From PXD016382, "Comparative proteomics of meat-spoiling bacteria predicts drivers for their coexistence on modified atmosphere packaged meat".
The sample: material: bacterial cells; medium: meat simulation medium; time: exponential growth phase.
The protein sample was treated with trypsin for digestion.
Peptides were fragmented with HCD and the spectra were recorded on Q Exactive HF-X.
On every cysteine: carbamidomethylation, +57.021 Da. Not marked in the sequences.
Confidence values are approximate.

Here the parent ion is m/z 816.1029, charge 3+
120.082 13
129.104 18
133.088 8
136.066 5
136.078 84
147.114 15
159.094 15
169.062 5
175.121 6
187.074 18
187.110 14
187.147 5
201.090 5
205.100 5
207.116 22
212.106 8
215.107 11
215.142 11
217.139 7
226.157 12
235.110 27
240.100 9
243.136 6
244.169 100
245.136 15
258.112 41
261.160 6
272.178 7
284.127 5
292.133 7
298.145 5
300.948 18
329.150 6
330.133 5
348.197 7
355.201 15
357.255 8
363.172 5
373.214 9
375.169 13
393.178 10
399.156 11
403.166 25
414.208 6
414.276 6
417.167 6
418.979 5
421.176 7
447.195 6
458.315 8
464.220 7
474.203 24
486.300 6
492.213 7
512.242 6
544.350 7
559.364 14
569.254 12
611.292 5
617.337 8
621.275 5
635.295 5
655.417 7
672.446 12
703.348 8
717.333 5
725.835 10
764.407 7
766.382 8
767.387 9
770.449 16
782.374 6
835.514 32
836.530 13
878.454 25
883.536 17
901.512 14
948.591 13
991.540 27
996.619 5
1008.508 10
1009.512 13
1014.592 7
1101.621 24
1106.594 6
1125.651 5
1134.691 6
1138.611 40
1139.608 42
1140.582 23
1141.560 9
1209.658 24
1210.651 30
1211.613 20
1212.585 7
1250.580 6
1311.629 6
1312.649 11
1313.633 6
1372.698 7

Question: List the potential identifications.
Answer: YAIEEQCKDLAELLDQLGIPK
Chance of being right: 0.99

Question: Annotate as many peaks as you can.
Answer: 129.104 y_1-H2O, 136.078 imm Y, 147.114 y_1, 207.116 a_2, 226.157 y_2-H2O, 235.110 b_2, 244.169 y_2, 348.197 b_3, 357.255 y_3, 414.276 y_4, 569.254 b_9++, 655.417 y_6, 717.333 b_12-NH3++, 725.835 b_12++, 770.449 y_7, 782.374 b_13++, 883.536 y_8, 996.619 y_9, 1008.508 b_17-NH3++, 1106.594 y_19++, 1125.651 y_10, 1250.580 b_10

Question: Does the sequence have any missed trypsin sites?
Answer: Yes, 1; the enzyme did not cut after K8.

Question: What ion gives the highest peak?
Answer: m/z 244.169, ion y_2, the last 2 residues (PK), charge 1+.